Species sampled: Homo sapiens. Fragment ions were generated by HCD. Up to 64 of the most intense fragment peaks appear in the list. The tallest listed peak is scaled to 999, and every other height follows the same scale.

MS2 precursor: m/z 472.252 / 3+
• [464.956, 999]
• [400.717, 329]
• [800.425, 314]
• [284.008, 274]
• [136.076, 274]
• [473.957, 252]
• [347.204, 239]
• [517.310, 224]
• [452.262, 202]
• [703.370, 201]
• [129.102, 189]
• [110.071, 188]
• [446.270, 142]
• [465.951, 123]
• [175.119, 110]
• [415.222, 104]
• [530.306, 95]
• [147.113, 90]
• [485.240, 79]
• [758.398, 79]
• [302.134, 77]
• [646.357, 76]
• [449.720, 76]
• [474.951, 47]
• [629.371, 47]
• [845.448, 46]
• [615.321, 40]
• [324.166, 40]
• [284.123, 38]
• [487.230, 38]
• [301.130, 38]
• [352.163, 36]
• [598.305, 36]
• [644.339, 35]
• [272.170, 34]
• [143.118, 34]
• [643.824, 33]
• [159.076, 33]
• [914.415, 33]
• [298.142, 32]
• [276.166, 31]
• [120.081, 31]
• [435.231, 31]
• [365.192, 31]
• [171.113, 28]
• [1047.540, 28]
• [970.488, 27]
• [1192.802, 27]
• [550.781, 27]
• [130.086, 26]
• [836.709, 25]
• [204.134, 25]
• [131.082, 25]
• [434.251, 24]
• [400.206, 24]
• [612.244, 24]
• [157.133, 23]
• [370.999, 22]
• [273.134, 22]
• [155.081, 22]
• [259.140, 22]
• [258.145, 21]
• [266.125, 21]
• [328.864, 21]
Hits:
  KSVHYPGEAVATR, 99%
Modifications: none; Chemical formula: C62H99N19O19; Share of listed intensity explained: 49%; Bonds covered: 11 of 12; Protein match: Glutamine--fructose-6-phosphate aminotransferase [isomerizing] 2 (GFPT2, O94808); Taxon: Homo sapiens
Fragment matches:
  110.071 Imm-H
  136.076 Imm-Y
  143.118 internal AV-CO
  155.081 internal PG
  171.113 internal AV
  175.119 y1
  259.140 y2-NH3
  273.134 internal HY-CO
  276.166 y2
  284.123 internal PGE
  301.130 internal HY
  324.166 internal SVH
  347.204 y3
  400.717 y8++
  434.251 b4-H2O
  435.231 b4-NH3
  446.270 y4
  449.720 b8++
  452.262 b4
  485.240 b9++
  487.230 internal SVHY
  517.310 y5
  550.781 y10++
  598.305 b5-NH3
  615.321 b5
  643.824 y12++
  646.357 y6
  703.370 y7
  800.425 y8